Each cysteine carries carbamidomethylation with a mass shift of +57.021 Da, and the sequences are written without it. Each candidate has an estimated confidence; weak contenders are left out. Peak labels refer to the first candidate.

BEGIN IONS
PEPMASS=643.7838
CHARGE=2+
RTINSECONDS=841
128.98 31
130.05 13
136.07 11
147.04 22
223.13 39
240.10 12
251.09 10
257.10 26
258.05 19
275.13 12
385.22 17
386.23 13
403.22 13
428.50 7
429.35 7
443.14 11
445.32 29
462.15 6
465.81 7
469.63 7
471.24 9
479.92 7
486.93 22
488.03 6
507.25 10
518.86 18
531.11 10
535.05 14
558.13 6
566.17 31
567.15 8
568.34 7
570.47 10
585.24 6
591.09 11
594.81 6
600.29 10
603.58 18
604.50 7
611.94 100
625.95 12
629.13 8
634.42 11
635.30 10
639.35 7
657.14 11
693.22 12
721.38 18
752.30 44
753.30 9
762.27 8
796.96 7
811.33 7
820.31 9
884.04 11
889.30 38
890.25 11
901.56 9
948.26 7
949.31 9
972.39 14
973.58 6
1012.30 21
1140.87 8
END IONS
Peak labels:
- y1-18, 128.98
- imm(Y), 136.07
- y1, 147.04
- a2, 223.13
- b2, 251.09
- y2-18, 257.10
- y2, 275.13
- y3-18, 385.22
- y3, 403.22
- y6^2+, 445.32
- y7^2+, 518.86
- b4, 535.05
- y4, 566.17
- y4 isotope, 567.15
- y8^2+, 600.29
- b5, 721.38
- y5, 752.30
- y5 isotope, 753.30
- y6, 889.30
- y6 isotope, 890.25
- b7, 1012.30
Sequences that fit:
- SYM(+15.99)HWYQQK (high)
Formula: C59H79N15O16S; Calculated mass: 1285.5550 Da; Intensity explained: 46%; Bonds covered: 8 of 8; Termini: one end was not made by the enzyme

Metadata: Species listed for the study: Homo sapiens and Human coronavirus OC43. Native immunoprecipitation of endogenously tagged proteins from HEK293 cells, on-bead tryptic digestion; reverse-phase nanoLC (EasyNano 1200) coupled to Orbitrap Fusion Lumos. Sample details: strain: HEK293; material: cells. Proteolysis: trypsin. Acquisition: HCD on Orbitrap Fusion Lumos. Expect fragment mass errors of up to 0.5 m/z.